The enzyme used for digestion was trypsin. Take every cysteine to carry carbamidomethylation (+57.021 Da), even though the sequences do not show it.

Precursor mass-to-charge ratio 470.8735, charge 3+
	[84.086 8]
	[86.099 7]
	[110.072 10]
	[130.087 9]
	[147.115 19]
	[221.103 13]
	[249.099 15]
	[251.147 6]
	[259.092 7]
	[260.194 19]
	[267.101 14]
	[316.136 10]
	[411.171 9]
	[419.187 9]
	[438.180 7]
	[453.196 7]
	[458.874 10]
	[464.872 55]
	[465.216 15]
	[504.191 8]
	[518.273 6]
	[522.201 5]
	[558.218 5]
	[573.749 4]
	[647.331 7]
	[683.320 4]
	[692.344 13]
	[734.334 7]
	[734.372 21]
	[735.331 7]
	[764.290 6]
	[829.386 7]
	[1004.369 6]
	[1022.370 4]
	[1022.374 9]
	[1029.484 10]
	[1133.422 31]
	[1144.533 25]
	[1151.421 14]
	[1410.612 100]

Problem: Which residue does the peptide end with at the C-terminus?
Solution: K (lysine).

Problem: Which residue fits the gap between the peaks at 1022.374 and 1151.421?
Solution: Subtraction gives 129.047, which matches the residue mass of glutamate (E) (129.043).

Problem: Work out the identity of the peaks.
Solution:
mz,ion
147.115,y1 +K
260.194,y2 +L
518.273,y4 +EE
647.331,y5 +E
1029.484,y9
1144.533,y10 +D
764.290,b7
1022.374,b9 +EE
1151.421,b10 +E
130.087,y1-NH3
249.099,b2-H2O
522.201,b5-H2O
1004.369,b9-H2O
1133.422,b10-H2O
464.872,prec-H2O+++
1410.612,prec
259.092,int EE
86.099,imm(L/I)
110.072,imm(H)

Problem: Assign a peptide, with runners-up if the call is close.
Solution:
- EHDGTHSEEELK (99%)

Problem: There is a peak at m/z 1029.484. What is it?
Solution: The peak at m/z 1029.484 is y9: the last 9 residues (GTHSEEELK), charge 1+.

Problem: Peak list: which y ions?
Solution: y1, y2, y4, y5, y9 and y10.

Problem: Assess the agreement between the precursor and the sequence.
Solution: The deviation from the calculated m/z of 470.8759 is -5.1 ppm.

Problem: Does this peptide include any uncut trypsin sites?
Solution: It has none.